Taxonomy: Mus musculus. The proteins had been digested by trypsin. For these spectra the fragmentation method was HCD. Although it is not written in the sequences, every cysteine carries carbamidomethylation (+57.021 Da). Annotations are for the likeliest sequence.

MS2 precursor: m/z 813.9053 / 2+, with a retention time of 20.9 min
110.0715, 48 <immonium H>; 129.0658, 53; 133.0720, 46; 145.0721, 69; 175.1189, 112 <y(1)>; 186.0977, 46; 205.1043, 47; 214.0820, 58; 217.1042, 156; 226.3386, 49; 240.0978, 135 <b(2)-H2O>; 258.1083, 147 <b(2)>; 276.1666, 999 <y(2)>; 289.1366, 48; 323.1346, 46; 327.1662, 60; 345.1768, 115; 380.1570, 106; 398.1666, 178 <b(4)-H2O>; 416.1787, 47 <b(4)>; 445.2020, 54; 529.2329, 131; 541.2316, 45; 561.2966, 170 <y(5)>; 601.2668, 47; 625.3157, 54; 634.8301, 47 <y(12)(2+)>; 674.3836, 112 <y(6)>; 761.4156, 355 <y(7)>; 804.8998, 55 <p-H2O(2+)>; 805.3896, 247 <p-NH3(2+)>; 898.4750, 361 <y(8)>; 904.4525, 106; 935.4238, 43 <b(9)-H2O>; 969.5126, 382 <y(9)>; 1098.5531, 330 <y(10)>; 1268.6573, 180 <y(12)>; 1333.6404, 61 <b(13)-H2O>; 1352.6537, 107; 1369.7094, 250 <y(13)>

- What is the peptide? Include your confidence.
  EQTGLEAHSLGLDTR (prob. 99%)

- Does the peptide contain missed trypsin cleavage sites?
  Zero missed sites.

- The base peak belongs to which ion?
  mz=276.1666; ion=y(2); description=the last 2 residues (TR), charge 1+

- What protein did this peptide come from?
  Lanosterol synthase (Lss, Q8BLN5), residues 48 to 62.

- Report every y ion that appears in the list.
  y1, y2, y5, y6, y7, y8, y9, y10, y12 and y13.